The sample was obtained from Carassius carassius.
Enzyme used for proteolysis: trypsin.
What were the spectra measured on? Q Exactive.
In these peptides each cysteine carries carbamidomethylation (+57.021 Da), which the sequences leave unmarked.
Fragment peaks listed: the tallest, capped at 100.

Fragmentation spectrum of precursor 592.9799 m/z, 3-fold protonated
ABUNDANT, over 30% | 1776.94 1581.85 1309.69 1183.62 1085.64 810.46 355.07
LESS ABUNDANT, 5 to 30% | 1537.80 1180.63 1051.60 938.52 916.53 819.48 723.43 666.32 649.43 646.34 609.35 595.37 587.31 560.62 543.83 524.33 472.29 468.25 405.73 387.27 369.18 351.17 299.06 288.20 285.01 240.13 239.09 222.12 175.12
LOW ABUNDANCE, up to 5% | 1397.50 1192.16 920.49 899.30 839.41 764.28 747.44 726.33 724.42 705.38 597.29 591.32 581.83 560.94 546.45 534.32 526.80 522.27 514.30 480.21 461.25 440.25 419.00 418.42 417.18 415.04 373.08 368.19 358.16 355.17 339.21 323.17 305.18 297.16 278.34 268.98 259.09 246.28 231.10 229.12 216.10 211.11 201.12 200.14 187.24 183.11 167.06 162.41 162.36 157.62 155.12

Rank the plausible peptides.
(pyro)-QKEVEELQSQAHVLR
How sure: near certain, 99%

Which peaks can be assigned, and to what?
175.12 is y1, 222.12 is b2-H2O, 240.13 is b2, 288.20 is y2, 351.17 is b3-H2O, 358.16 is internal-EVE, 369.18 is b3, 387.27 is y3, 405.73 is y7²⁺, 440.25 is a4, 461.25 is y8-NH3²⁺, 468.25 is b4, 524.33 is y4, 581.83 is y10-H2O²⁺, 587.31 is precursor-NH3³⁺, 595.37 is y5, 597.29 is b5, 646.34 is y11-H2O²⁺, 723.43 is y6, 726.33 is b6, 810.46 is y7, 839.41 is b7, 938.52 is y8, 1051.60 is y9, 1180.63 is y10, 1309.69 is y11, 1537.80 is y13, 1776.94 is precursor

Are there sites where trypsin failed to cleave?
Count: 1. Location: after K2.

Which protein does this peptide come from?
Spectrin beta chain (LOC113110710, A0A6P6QAS1, Carassius auratus), residues 1433 to 1447; the same sequence is also encoded elsewhere (other genes: 1).

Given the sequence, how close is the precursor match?
The calculated m/z equals 592.9795; accordingly, the error equals +0.7 ppm.

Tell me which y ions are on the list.
y1, y2, y3, y4, y5, y6, y7, y8, y9, y10, y11 and y13.